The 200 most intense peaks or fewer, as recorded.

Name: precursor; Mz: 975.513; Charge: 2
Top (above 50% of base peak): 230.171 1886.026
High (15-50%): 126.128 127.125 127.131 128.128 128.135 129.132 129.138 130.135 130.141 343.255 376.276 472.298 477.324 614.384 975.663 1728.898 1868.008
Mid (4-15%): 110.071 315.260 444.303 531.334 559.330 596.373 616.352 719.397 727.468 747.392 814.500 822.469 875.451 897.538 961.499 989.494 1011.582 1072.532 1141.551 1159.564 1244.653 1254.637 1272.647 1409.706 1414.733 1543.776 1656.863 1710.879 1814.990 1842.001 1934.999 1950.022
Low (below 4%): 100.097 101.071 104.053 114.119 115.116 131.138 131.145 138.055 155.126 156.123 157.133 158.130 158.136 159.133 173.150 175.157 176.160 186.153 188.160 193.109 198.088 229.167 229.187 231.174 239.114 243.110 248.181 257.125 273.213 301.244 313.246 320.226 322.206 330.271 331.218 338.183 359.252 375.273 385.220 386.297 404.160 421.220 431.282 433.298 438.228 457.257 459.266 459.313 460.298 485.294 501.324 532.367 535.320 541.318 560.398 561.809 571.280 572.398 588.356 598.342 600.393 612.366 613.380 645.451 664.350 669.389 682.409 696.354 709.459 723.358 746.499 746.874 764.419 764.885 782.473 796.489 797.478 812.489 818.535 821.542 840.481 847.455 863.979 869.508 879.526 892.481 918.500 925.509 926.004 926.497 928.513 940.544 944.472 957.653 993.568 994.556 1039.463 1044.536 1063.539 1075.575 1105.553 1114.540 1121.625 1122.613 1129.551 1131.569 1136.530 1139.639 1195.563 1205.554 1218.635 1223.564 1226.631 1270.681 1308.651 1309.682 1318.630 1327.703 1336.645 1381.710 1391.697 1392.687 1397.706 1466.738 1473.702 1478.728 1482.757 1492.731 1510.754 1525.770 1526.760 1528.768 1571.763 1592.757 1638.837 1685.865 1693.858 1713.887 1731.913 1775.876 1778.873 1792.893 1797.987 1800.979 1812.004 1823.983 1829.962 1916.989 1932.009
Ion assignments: y1 = 376.28 | y2 = 477.32 | y3 = 614.38 | y4 = 727.47 | y5 = 814.50 | y7 = 1075.58 | y10 = 1391.70 | y10++ = 696.35 | y11 = 1478.73 | b1 = 343.26 | b2 = 472.30 | b3 = 559.33 | b4 = 616.35 | b5 = 747.39 | b6 = 875.45 | b7 = 989.49 | b8 = 1136.53 | b9 = 1223.56 | b10 = 1336.65 | b11 = 1473.70 | y1-NH3 = 359.25 | y2-H2O = 459.31 | y2-NH3 = 460.30 | y3-H2O = 596.37 | y4-H2O = 709.46 | y5-H2O = 796.49 | y5-NH3 = 797.48 | y6-CH4SO = 897.54 | y7-CH4SO = 1011.58 | y8-CH4SO = 1139.64 | y9-CH4SO = 1270.68 | y10-CH4SO = 1327.70 | y10-CH4SO++ = 664.35 | y11-CH4SO = 1414.73 | y12-CH4SO = 1543.78 | b3-H2O = 541.32 | b4-H2O = 598.34 | b8-CH4SO = 1072.53 | b9-CH4SO = 1159.56 | b9-H2O = 1205.55 | b10-CH4SO = 1272.65 | b10-H2O = 1318.63 | b11-CH4SO = 1409.71 | b12-CH4SO = 1510.75 | a1 = 315.26 | a2 = 444.30 | a3 = 531.33 | a4 = 588.36 | a5 = 719.40 | a6 = 847.46 | a7 = 961.50 | a9 = 1195.56 | a10 = 1308.65 | precursor = 1950.02 | internal SIH = 338.18 | internal SGMQ = 404.16 | Imm-Q = 101.07 | Imm-M = 104.05 | Imm-H = 110.07 | tag ion = 230.17 | reporter ion = 126.13 | reporter ion = 127.13 | reporter ion = 127.13 | reporter ion = 128.13 | reporter ion = 128.14 | reporter ion = 129.13 | reporter ion = 129.14 | reporter ion = 130.14 | reporter ion = 130.14 | reporter ion = 131.14 | reporter ion = 131.15 | tag ion isotope = 231.17
Sequence: (+229.16)-LESGMQNM(+15.99)SIHTK(+229.16)
Reliability: high
PTMs: a TMT 6/10/11-plex tag on the N-terminus, oxidation on M8 and a TMT 6/10/11-plex tag on K13
Theoretical neutral mass: 1949.0116 Da
Explained intensity: 68%
Bond coverage: 12 of 12
Protein: Keratin, type II cytoskeletal 8 (KRT8, P05787)
Position in protein: 402-414
Precursor neutral mass: 1949.011 Da
Order not fixed by the main ion series: none

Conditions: The specimen is from Homo sapiens. The sample: strain: iPSC line with NKX2-1 GFP and SFTPC tdTomato reporters; material: iPSC-derived alveolar epithelial type 2 cells; genotype: doxycycline-inducible KRAS G12D in AAVS1; extract: whole proteome; tmt mix: doxycycline vs vehicle. Digested with trypsin. Data acquired on Q Exactive HF-X. Fragment m/z values are singly charged equivalents where a charge could be assigned, and as recorded otherwise.